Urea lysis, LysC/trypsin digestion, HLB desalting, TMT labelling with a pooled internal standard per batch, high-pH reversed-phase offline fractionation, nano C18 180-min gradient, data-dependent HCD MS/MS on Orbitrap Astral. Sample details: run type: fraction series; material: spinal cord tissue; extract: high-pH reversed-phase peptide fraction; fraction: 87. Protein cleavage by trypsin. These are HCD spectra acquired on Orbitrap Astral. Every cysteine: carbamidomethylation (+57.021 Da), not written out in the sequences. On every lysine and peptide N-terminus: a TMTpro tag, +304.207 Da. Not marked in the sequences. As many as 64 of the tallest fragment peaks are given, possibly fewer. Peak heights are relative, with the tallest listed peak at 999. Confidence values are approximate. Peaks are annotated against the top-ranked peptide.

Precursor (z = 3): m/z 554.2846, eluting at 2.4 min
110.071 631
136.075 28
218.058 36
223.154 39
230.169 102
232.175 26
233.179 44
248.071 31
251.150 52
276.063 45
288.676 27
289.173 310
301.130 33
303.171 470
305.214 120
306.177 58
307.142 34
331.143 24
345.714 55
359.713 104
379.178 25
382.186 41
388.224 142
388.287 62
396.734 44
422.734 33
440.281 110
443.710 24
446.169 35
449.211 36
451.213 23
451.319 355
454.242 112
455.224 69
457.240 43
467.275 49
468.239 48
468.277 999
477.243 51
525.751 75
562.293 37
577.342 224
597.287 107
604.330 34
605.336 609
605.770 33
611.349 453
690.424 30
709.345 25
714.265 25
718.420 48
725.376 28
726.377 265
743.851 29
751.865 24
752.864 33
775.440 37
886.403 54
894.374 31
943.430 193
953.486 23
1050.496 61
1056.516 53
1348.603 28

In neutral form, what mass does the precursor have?
Using (m/z − 1.00728) × 3, the mass is 1659.832 Da.

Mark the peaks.
y1 +K (451.319), y2 +C (611.349), y2 2+ (306.177), y3 +N(+0.98) (726.377), y4 +C (886.403), y4 2+ (443.710), y5 +G (943.430), y6 +L (1056.516), y7 2+ +H (597.287), b1 +Y (468.277), b2 +H (605.336), b2 2+ (303.171), b3 +L (718.420), b3 2+ (359.713), b4 +G (775.440), b4 2+ (388.224), b5 2+ +C (468.239), b6 +N(+0.98) (1050.496), b6 2+ (525.751), b7 2+ +C (605.770), y3-NH3 (709.345), a1 (440.281), a2 (577.342), a3 (690.424), internal GC (218.058), internal HL-CO (223.154), internal CN(+0.98)-CO (248.071), internal HL (251.150), internal CN(+0.98) (276.063), internal LGC (331.143), internal LGCN(+0.98) (446.169), H immonium (110.071), Y immonium (136.075), whole tag (305.214)

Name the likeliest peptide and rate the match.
{"YHLGCN(+0.98)CK": "high"}

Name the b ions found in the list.
b1, b2, b3, b4, b5, b6 and b7.

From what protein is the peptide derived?
Metalloproteinase inhibitor 3 (TIMP3, P35625), residues 139 to 146.

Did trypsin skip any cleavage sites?
No.

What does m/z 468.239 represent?
Ion: b5 2+. m/z: 468.239. Corresponds to the first 5 residues (YHLGC), charge 2+.